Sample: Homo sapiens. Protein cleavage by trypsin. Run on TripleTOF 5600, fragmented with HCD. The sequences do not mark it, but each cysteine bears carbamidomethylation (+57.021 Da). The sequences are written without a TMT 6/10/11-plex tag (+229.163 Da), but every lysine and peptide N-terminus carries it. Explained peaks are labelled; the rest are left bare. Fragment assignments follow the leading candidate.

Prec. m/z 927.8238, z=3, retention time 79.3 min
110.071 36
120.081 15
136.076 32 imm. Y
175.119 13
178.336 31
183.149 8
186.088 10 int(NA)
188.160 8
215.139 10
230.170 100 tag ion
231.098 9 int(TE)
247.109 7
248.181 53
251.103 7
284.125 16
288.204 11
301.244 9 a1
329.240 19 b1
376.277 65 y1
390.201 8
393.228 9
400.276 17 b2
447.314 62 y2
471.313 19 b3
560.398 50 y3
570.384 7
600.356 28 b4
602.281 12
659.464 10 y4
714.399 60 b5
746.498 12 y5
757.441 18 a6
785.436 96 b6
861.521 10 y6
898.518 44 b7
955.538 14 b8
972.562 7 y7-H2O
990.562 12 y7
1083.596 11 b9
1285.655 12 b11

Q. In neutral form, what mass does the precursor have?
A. From (m/z − 1.00728) × 3 we get 2780.450 Da.

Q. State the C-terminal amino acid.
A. Lysine (K).

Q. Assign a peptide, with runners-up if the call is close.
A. VAAENAIGQSDYTEIEDSVLAK
Estimated confidence: 99%

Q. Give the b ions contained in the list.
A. b1, b2, b3, b4, b5, b6, b7, b8, b9 and b11.